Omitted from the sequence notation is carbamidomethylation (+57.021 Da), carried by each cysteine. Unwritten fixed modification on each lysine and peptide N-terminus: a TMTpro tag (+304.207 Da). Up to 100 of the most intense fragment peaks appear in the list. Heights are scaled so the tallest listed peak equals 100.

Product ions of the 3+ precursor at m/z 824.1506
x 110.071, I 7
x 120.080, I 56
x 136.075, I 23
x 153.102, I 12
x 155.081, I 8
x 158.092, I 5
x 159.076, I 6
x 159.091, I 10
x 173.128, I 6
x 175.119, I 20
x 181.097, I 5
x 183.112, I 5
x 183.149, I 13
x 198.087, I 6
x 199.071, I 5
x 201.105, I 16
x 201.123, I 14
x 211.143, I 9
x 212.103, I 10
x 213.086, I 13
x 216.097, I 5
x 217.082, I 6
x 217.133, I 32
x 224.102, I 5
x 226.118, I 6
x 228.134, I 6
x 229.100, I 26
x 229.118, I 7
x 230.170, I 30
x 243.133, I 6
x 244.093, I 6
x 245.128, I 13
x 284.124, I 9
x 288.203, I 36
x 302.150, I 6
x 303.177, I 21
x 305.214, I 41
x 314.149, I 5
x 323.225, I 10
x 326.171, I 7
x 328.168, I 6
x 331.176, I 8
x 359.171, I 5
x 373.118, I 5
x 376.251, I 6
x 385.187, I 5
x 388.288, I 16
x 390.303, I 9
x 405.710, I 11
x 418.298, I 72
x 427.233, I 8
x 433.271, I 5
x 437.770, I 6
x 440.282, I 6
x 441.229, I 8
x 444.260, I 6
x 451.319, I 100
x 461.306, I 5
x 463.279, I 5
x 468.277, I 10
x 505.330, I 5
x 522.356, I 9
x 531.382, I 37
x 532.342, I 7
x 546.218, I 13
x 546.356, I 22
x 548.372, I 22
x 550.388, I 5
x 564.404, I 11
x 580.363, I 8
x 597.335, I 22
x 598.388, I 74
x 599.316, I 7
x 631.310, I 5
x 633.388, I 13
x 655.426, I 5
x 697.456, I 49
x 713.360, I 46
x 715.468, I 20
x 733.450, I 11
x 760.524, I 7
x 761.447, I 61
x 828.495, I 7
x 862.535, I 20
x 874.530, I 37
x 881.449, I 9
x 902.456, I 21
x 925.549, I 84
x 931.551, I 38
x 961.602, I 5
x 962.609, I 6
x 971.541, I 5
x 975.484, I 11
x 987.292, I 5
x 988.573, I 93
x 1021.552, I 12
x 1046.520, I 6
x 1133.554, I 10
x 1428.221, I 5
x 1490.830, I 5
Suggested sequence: IQSQIGGPFLSLPMVFK
Assignment confidence: 0.99
PTMs: only the fixed ones
Precursor mass error: -0.6 ppm
Bond coverage: 12 of 16
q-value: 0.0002
Neutral mass: 2469.430 Da
Stretches of unproven order: P8-L12
Ions assigned:
ion	m/z
y1	451.319
y2	598.388
y3	697.456
y4	828.495
y5	925.549
y5++	463.279
b1	418.298
b2	546.356
b3	633.388
b4	761.447
b5	874.530
b6	931.551
b7	988.573
b7-NH3	971.541
a1	390.303
a4	733.450
internal GP	155.081
internal LS-CO	173.128
internal LS-H2O	183.112
internal LP-CO	183.149
internal QS-H2O	198.087
internal PM-CO	201.105
internal LS	201.123
internal LP	211.143
internal GGP	212.103
internal QS	216.097
internal PF-CO	217.133
internal IGG	228.134
internal PM	229.100
internal PF	245.128
internal GPF	302.150
internal PMV	328.168
internal GGPF	359.171
immonium F	120.080
tag ion	305.214

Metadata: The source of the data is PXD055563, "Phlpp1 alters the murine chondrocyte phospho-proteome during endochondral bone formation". organism=Mus musculus. Experimental condition: material: chondrocytes; extract: total protein (unenriched); fraction: 05. The sample was digested using trypsin. MS instrument: Orbitrap Fusion Lumos.